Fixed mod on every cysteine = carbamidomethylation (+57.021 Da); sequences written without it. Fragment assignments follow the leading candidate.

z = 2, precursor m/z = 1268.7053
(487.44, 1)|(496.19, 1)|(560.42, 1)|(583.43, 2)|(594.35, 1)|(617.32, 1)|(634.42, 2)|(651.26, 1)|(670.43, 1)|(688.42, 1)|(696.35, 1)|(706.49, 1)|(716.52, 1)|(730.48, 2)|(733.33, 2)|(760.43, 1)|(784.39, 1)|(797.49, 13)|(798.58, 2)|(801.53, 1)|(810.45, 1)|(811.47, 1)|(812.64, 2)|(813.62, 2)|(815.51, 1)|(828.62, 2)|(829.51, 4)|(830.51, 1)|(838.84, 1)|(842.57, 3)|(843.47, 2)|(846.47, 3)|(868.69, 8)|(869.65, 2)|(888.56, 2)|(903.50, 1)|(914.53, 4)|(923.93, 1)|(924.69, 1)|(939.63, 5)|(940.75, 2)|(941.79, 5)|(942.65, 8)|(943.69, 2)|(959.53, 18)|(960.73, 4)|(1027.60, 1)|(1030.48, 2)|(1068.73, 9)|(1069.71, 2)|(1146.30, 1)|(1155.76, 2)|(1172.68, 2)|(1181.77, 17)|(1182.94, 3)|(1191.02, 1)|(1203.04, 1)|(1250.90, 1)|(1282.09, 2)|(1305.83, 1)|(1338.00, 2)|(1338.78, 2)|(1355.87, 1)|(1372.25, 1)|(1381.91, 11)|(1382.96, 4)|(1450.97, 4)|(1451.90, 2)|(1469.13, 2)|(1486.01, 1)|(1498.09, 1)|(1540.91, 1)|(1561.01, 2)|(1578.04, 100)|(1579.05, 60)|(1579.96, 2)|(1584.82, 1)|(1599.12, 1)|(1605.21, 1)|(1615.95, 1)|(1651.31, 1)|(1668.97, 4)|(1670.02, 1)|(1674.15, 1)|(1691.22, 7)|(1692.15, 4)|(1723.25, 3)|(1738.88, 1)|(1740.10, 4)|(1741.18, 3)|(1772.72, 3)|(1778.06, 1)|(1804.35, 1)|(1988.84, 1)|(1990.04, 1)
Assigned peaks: y15 (1578.04), y15 isotope (1579.05), b9 (959.53), y11 (1181.77), y7 (797.49), y13 (1381.91), y10 (1068.73), y8 (868.69), b9-NH3 (942.65), y16 (1691.22), y9 (939.63), b8-NH3 (829.51), b17 (1740.10), y16 isotope (1692.15), b9 isotope (960.73), b16 (1668.97), y13 isotope (1382.96), b14-H2O (1450.97), b8 (846.47), y11 isotope (1182.94), b17 isotope (1741.18), b13-NH3 (1338.78), b11 (1155.76), b9-NH3 isotope (943.69), y8 isotope (869.65), y7 isotope (798.58), y9 isotope (940.75), y10 isotope (1069.71), b8-NH3 isotope (830.51), b16 isotope (1670.02)
ID: VFAENGDLIPVTVIEAAPNVVLQK
Estimated confidence: 90%
PTMs: none; Elemental formula: C116H190N28O35; Mass error: +0.5 ppm; Source protein: Large ribosomal subunit protein uL3 (rplC, P42920); Location: 15-38; Neutral mass: 2535.396 Da; Peptide ends: one end was not made by the enzyme

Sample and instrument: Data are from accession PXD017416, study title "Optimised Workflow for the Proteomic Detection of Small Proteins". Organism of origin: Bacillus subtilis subsp. subtilis str. 168. Experimental condition: strain: 168 trp+; material: cells; extract: trypsin digest; method: LTQ Orbitrap Elite, CID. Protease used: trypsin. Precursor fragmentation: CID. Fragment masses are of low resolution, good to about 0.5 m/z.